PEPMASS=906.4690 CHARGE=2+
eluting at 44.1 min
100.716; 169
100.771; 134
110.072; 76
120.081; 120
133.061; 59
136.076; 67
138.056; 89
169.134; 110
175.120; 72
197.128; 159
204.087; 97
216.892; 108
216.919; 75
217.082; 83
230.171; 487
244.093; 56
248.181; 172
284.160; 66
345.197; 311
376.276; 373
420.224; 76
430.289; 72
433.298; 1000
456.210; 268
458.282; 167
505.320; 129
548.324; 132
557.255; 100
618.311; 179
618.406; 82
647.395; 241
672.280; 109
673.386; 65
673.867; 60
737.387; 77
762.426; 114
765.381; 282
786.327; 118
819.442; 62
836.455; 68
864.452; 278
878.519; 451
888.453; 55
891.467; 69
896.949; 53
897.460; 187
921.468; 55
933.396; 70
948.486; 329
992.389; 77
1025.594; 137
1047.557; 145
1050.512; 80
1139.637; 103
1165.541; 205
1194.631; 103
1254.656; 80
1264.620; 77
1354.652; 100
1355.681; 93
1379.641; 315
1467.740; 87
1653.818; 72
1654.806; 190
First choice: (tmt)-DLC(cam)FVGEDVDGK(tmt)
P(correct): 99%
PTMs: a TMT 6/10/11-plex tag on the N-terminus, carbamidomethylation on C3 and a TMT 6/10/11-plex tag on K12 | Error: +3.2 ppm | Explained intensity: 58% | Cleavages seen: 11 of 11 | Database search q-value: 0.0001
Peaks accounted for: 376.276: y1; 433.298: y2; 548.324: y3; 647.395: y4; 762.426: y5; 891.467: y6; 948.486: y7; 1047.557: y8; 1194.631: y9; 1354.652: y10; 1467.740: y11; 345.197: b1; 458.282: b2; 618.311: b3; 765.381: b4; 864.452: b5; 921.468: b6; 1050.512: b7; 1165.541: b8; 1264.620: b9; 1379.641: b10; 430.289: a2; 737.387: a4; 836.455: a5; 897.460: prec-H2O++; 120.081: F immonium; 230.171: cleaved tag

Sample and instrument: The material is from Rattus norvegicus. Conditions of this sample: material: adenohypophysis; multiplexed conditions: negative control and GnRH (gonadorelin) treated. The protease used was trypsin. Instrument and fragmentation method: Q Exactive HF, HCD.